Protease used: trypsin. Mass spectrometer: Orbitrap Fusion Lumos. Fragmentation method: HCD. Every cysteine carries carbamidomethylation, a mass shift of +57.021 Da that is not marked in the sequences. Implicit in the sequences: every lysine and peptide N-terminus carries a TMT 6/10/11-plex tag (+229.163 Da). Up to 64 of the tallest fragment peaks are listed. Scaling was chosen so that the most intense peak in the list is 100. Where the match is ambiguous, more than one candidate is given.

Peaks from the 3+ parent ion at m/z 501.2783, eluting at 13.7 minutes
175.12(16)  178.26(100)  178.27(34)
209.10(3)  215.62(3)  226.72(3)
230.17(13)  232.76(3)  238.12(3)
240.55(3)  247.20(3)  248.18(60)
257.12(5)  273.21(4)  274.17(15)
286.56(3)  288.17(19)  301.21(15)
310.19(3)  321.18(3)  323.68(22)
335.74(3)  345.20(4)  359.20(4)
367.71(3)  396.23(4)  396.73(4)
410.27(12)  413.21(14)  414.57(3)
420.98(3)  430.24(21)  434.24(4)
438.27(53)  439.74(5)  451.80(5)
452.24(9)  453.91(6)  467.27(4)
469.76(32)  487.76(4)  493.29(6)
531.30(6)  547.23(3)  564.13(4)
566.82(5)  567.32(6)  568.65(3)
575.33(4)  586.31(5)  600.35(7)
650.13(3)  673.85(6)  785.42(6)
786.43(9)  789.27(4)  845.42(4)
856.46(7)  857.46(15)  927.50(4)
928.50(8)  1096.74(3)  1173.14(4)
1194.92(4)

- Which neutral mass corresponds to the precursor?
  Computed: 1500.813 Da. Method: (m/z − 1.00728) × 3.

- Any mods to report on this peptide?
  Modifications to report: none.

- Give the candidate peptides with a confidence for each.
  AHHAAGQAVPSAR, probability 0.99

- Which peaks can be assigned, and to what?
  175.12: y1, 430.24: y4, 215.62: y4++, 600.35: y6, 785.42: y8, 856.46: y9, 927.50: y10, 301.21: b1, 438.27: b2, 575.33: b3, 288.17: b3++, 323.68: b4++, 359.20: b5++, 413.21: y4-NH3, 273.21: a1, 410.27: a2, 257.12: internal AGQ, 396.23: internal QAVP, 230.17: whole tag